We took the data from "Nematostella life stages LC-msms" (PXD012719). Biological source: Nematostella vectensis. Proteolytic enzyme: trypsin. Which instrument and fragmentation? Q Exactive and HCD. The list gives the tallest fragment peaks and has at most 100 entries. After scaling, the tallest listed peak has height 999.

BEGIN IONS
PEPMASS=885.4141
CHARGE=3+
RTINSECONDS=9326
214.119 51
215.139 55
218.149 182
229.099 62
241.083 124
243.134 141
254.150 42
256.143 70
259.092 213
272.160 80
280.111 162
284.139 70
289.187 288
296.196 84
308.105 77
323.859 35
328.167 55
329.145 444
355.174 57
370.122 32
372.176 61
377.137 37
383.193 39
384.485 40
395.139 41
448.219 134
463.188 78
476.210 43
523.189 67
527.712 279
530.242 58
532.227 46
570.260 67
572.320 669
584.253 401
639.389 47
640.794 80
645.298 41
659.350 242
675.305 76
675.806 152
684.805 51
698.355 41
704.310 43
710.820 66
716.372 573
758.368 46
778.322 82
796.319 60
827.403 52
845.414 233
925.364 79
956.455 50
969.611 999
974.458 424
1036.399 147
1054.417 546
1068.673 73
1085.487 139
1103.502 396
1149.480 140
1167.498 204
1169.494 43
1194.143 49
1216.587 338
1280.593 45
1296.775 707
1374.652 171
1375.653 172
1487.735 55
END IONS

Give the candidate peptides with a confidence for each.
1. C(+57.02)FSQSSVEEIISALEEEGSPWAAK (secure)

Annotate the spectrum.
572.32 (y5) | 716.37 (y7) | 1054.42 (b9) | 974.46 (y9) | 1103.50 (y10) | 1216.59 (y11) | 289.19 (y3) | 659.35 (y6) | 845.41 (y8) | 259.09 (EE internal) | 1167.50 (b10) | 218.15 (y2) | 1375.65 (y13 13C) | 1374.65 (y13) | 280.11 (a2) | 1036.40 (b9-18) | 243.13 (EI internal) | 1149.48 (b10-18) | 1085.49 (y10-18) | 241.08 (EE-18 internal) | 778.32 (b7-18) | 272.16 (y3-17) | 925.36 (b8) | 308.11 (b2) | 256.14 (PW-28 internal) | 284.14 (PW internal) | 523.19 (b4) | 372.18 (EEI internal) | 796.32 (b7) | 355.17 (PWA internal) | 1487.74 (y14) | 215.14 (EI-28 internal) | 827.40 (y8-18) | 956.46 (y9-18) | 1280.59 (b11) | 698.36 (y7-18) | 395.14 (b3)

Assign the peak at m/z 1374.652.
The peak at m/z 1374.652 is assigned to y13, which represents the last 13 residues (SALEEEGSPWAAK), charge 1+.

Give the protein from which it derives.
3-hydroxyisobutyryl-CoA hydrolase, mitochondrial (NEMVEDRAFT_v1g158887, A7RHZ5), residues 269 to 292.